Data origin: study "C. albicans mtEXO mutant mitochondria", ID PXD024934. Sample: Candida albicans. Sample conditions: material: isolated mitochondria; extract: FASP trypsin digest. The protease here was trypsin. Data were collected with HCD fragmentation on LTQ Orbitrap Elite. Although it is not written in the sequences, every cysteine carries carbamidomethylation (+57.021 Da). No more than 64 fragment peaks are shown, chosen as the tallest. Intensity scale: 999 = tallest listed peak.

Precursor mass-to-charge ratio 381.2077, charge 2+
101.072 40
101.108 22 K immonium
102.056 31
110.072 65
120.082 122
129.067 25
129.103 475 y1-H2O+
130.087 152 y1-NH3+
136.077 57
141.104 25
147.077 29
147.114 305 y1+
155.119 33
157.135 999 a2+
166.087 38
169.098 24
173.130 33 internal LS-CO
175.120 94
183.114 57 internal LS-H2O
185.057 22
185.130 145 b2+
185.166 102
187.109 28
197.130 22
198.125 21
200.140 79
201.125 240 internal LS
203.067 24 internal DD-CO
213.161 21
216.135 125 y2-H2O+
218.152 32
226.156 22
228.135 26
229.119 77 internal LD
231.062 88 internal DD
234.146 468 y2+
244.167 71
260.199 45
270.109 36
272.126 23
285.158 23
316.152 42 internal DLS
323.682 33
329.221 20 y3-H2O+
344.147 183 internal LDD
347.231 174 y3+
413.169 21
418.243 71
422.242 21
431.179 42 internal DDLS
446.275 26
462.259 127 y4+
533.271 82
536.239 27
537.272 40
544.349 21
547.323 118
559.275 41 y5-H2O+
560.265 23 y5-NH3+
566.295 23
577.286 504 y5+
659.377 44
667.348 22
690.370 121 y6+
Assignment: ALDDLSK (very strong, 99%)
Precursor mass error: +5.5 ppm | Explained intensity: 72% | Bond coverage: 6 of 6 | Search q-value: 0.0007 | Organism: Candida albicans | Precursor neutral mass: 760.401 Da | Order taken from the database: none